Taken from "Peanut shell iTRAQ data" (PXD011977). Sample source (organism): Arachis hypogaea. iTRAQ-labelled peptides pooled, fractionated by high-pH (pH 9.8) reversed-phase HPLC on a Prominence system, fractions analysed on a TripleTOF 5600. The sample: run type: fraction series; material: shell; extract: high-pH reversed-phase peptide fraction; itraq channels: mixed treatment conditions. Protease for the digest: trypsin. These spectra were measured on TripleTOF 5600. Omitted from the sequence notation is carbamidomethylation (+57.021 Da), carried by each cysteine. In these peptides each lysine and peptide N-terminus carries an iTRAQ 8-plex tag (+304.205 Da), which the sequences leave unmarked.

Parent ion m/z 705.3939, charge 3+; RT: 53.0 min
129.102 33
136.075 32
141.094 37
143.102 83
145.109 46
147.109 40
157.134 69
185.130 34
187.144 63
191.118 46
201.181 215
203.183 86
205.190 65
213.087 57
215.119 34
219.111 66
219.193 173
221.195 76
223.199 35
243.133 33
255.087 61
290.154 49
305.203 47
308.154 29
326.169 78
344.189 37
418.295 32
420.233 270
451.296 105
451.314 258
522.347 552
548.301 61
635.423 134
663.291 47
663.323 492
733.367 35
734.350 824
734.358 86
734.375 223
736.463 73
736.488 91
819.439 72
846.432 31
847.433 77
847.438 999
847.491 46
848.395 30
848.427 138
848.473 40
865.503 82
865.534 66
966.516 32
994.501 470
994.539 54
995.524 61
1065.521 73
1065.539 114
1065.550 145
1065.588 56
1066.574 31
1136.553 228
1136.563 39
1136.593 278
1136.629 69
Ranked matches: {"DQDAIFAAIETIAK": "99%"}
Modified residues: only the fixed ones
Calculated monoisotopic mass: 2113.1880 Da
Matched intensity: 48%
Bonds covered: 12 of 13
Stretches of unproven order: T11-I12
Peak identities: 451.314 y1; 522.347 y2; 736.488 y4; 865.534 y5; 420.233 b1; 548.301 b2; 663.323 b3; 734.358 b4; 847.438 b5; 994.501 b6; 1065.550 b7; 1136.593 b8; 966.516 a6; 191.118 internal-FA-CO; 219.111 internal-FA; 243.133 internal-IE